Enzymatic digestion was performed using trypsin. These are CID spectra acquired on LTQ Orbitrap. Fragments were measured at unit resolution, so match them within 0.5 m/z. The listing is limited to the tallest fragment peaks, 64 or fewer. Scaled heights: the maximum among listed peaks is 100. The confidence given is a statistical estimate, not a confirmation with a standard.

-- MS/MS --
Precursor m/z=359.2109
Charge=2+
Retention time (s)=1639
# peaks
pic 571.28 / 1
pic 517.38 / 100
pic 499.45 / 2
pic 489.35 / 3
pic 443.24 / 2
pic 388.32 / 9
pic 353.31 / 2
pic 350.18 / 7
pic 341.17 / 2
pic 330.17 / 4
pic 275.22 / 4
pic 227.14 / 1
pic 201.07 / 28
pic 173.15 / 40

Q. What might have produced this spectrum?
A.
#1 SLEIGAK [very strong, 98%]

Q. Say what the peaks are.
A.
- 517.38: y5
- 173.15: a2
- 201.07: b2
- 388.32: y4
- 350.18: precursor-H2O²⁺
- 275.22: y3
- 330.17: b3
- 443.24: b4
- 571.28: b6

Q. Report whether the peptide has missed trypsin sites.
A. No.

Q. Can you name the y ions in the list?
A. y3, y4 and y5.